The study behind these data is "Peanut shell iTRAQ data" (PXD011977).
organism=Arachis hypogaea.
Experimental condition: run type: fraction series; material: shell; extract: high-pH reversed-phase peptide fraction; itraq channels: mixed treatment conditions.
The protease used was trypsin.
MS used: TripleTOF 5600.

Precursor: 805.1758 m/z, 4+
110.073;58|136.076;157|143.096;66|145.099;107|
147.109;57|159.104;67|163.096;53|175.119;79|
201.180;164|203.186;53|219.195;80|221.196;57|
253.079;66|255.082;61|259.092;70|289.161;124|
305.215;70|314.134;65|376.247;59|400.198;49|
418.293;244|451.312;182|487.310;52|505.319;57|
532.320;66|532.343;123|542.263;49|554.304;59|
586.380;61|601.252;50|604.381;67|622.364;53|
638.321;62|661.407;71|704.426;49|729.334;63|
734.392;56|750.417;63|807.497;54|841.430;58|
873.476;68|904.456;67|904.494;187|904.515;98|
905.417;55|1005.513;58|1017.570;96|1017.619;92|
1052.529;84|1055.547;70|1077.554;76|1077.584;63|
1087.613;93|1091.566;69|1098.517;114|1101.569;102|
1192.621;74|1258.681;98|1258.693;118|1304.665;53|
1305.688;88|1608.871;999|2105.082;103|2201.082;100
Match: [iTRAQ8plex]-LSVGQDLPPNYGDWLPK[iTRAQ8plex]PDLDNR
Certainty: highly likely, 90%
Not ruled out: none found
Molecular formula: C131[13C]14H225N37[15N]2O43
Monoisotopic mass: 3216.7029 Da
Mass error: -8.9 ppm
Matched intensity: 26%
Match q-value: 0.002
Order taken from the database: Q5-D6, P9-L15, P16-K17, P18-D21
What each peak is: imm(Y) (136.076), y1 (175.119), y2 (289.161), b1 (418.293), b2-H2O (487.310), b2 (505.319), b3-H2O (586.380), b3 (604.381), b4 (661.407), y6 (729.334), y16^3 (734.392), b6 (904.494), b7 (1017.570), y15^2 (1052.529), y8 (1258.693), y16 (2201.082)